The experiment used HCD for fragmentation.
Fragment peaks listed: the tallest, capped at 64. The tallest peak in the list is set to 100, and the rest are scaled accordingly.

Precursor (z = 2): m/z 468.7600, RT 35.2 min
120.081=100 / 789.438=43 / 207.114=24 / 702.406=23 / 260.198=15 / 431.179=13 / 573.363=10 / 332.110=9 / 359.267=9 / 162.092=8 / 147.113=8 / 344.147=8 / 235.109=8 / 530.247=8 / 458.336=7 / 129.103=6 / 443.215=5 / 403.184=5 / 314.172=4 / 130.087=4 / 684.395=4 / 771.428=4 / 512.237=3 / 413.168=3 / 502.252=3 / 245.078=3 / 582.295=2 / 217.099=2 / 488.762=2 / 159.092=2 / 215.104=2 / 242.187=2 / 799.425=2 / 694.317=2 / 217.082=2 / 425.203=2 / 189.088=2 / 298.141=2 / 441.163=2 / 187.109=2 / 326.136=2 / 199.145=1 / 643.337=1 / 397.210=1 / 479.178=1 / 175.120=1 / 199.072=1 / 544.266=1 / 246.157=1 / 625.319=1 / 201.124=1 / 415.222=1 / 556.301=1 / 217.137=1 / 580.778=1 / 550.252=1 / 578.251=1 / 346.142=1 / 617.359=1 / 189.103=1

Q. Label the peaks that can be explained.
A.
| m/z | ion |
|---|---|
| 120.081 | imm F |
| 129.103 | y1-H2O |
| 130.087 | y1-NH3 |
| 147.113 | y1 |
| 187.109 | internal-DV-CO |
| 189.088 | internal-SE-CO |
| 199.072 | internal-SE-H2O |
| 199.145 | internal-VV |
| 207.114 | a2 |
| 215.104 | internal-DV |
| 217.082 | internal-SE |
| 217.099 | b2-H2O |
| 235.109 | b2 |
| 242.187 | y2-H2O |
| 245.078 | internal-ED |
| 260.198 | y2 |
| 314.172 | internal-DVV |
| 326.136 | internal-EDV-H2O |
| 332.110 | internal-SED |
| 344.147 | internal-EDV |
| 346.142 | b3-H2O |
| 359.267 | y3 |
| 431.179 | internal-SEDV |
| 443.215 | internal-EDVV |
| 458.336 | y4 |
| 479.178 | b4 |
| 550.252 | a5 |
| 573.363 | y5 |
| 578.251 | b5 |
| 684.395 | y6-H2O |
| 702.406 | y6 |
| 771.428 | y7-H2O |
| 789.438 | y7 |

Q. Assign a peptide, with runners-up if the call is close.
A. FSEDVVLK
Est. probability: 99%

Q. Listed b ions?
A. b2, b4 and b5.

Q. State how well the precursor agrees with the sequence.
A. m/z (calc) = 468.7555; error = +9.7 ppm.